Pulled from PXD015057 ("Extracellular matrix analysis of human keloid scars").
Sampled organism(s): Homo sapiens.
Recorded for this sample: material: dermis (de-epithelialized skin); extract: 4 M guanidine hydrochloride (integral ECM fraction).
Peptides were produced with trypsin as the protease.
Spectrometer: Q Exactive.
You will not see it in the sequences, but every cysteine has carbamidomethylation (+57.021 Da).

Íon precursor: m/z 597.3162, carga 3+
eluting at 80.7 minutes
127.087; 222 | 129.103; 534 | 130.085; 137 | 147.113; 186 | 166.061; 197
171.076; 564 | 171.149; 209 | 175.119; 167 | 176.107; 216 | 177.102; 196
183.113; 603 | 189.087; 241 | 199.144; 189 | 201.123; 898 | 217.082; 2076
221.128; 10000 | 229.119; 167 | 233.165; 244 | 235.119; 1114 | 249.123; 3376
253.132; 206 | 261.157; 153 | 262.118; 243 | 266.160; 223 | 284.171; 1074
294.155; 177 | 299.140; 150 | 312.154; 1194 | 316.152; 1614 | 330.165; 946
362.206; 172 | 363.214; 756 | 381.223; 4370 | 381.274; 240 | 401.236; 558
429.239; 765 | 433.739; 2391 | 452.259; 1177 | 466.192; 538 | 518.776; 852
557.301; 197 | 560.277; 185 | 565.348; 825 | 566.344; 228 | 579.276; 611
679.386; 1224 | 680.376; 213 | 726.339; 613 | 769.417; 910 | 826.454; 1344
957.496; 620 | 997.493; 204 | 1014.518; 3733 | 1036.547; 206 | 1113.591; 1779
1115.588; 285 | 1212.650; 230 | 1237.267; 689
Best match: TFLSEVVGMFNIAPHK (very high)
Modifications: none | Theoretical neutral mass: 1788.9233 Da | Error: +1.9 ppm | Explained intensity: 79% | Cleavages seen: 13 of 15 | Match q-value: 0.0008 | Source protein: Collagen alpha-6(VI) chain (COL6A6, A6NMZ7) | Protein positions: 457-472 | Species: Homo sapiens | Precursor neutral mass: 1788.927 Da | Order taken from the database: T1-F2, S4-E5
Identified fragments:
147.113: y1+
284.171: y2+
381.223: y3+
452.259: y4+
565.348: y5+
679.386: y6+
826.454: y7+
957.496: y8+
1014.518: y9+
1113.591: y10+
557.301: y10++
1212.650: y11+
249.123: b2+
362.206: b3+
129.103: y1-H2O+
130.085: y1-NH3+
266.160: y2-H2O+
363.214: y3-H2O+
997.493: y9-NH3+
560.277: b5-H2O+
221.128: a2+
171.149: int VV-CO
183.113: int LS-H2O
189.087: int SE-CO
199.144: int VV
201.123: int LS
217.082: int SE
229.119: int EV
233.165: int FL-CO
235.119: int PH
261.157: int FL
262.118: int FN
312.154: int LSE-H2O
316.152: int SEV
330.165: int LSE